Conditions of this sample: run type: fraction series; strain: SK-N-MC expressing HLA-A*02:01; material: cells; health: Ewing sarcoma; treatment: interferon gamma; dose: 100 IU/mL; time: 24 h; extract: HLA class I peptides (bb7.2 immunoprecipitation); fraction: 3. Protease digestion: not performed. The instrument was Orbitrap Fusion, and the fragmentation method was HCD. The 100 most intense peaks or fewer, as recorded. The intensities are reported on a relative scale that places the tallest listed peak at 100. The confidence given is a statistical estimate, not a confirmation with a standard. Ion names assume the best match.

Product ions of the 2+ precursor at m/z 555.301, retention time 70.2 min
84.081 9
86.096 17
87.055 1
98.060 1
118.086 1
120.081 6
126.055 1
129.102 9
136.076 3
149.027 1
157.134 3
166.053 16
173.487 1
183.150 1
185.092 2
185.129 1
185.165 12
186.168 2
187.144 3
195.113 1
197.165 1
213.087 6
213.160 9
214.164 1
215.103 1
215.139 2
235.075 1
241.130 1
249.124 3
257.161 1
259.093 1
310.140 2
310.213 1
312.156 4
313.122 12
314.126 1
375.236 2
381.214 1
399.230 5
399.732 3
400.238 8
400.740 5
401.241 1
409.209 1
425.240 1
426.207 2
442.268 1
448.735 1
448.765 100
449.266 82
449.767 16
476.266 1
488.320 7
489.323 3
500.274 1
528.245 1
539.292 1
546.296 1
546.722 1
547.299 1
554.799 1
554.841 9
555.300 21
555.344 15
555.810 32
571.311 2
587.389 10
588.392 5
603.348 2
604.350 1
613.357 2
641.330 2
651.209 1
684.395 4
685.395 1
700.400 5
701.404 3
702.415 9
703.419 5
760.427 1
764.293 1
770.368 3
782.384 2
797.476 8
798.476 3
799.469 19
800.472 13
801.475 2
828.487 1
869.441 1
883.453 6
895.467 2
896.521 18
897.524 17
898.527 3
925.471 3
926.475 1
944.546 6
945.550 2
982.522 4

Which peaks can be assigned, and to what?
84.08 imm. K-NH3, 86.10 imm. L/I, 120.08 imm. F, 157.13 a2, 166.05 y1, 185.13 b2, 249.12 y2-CH4SO, 313.12 y2, 314.13 y2+i, 425.24 b4-NH3, 426.21 y3, 442.27 b4, 500.27 internal-LKEE, 539.29 y4, 546.30 precursor-H2O(2+), 555.30 precursor(2+), 571.31 b5, 684.40 b6, 685.40 b6+i, 797.48 b7, 798.48 b7+i, 925.47 y7, 926.48 y7+i, 944.55 b8, 945.55 b8+i

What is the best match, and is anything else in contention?
ALKEELLFM[Oxidation] (0.99)
Looks chimeric with: VLPPDVLTRV (2+, m/z 554.84): 118.09 y1, 213.16 b2, 310.21 b3, 375.24 y3, 488.32 y4, 587.39 y5, 702.42 y6, 799.47 y7, 896.52 y8